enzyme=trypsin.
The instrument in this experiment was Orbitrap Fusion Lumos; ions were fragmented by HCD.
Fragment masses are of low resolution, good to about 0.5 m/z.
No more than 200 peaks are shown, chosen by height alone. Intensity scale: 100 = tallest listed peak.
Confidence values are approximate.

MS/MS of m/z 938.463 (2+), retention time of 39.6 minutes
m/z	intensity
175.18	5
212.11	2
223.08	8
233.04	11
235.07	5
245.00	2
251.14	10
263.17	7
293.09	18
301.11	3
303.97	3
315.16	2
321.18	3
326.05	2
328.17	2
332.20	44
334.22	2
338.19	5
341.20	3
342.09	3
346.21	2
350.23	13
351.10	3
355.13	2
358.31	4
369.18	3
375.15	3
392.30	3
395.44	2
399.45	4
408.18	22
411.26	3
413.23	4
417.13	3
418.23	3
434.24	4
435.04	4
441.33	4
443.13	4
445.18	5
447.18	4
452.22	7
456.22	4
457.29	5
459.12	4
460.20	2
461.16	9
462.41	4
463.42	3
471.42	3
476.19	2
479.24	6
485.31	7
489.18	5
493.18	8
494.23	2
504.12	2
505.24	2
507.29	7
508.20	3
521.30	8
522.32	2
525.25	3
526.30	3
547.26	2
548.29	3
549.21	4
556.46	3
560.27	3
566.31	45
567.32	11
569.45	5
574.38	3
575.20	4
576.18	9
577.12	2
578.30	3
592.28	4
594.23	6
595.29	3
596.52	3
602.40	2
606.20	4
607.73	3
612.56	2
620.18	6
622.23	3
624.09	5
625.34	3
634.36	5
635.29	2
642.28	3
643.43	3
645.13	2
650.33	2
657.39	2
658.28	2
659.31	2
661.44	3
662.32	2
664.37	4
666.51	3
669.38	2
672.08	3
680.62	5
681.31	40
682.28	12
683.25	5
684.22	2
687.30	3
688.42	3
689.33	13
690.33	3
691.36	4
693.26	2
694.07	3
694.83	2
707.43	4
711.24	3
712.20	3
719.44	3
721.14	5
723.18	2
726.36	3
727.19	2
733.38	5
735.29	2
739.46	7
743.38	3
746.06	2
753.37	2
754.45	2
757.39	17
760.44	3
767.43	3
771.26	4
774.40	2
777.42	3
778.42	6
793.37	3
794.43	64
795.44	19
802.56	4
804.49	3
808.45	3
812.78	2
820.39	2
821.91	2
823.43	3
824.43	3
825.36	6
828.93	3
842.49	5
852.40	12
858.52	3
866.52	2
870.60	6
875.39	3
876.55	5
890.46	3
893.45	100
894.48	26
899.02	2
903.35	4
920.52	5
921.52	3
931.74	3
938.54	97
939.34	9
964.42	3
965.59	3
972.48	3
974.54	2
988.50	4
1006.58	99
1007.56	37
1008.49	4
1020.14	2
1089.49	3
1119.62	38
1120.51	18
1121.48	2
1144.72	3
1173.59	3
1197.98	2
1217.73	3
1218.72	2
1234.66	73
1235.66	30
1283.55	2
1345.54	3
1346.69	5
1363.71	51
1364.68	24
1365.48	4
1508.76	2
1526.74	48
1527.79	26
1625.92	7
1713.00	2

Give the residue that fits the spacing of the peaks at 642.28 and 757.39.
The match is aspartate (D): gap 115.11, residue mass 115.03.

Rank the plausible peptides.
1) YSVYEDIIVLDNNYR | 99%

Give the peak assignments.
175.18 y1; 233.04 b2-H2O; 251.14 b2; 321.18 y2-NH3; 332.20 b3-H2O; 338.19 y2; 350.23 b3; 351.10 b3+i; 434.24 y3-H2O; 452.22 y3; 485.31 a4; 548.29 y4-H2O; 566.31 y4; 567.32 y4+i; 642.28 b5; 681.31 y5; 682.28 y5+i; 757.39 b6; 777.42 y6-NH3; 794.43 y6; 795.44 y6+i; 852.40 b7-H2O; 893.45 y7; 894.48 y7+i; 988.50 y8-H2O; 1006.58 y8; 1007.56 y8+i; 1119.62 y9; 1120.51 y9+i; 1234.66 y10; 1235.66 y10+i; 1346.69 y11-NH3; 1363.71 y11; 1364.68 y11+i; 1508.76 y12-H2O; 1526.74 y12; 1527.79 y12+i; 1625.92 y13

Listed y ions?
y1, y2, y3, y4, y5, y6, y7, y8, y9, y10, y11, y12 and y13.

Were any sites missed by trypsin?
Count: 0.

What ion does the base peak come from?
Peak m/z 893.45 -> y7: the last 7 residues (VLDNNYR), charge 1+.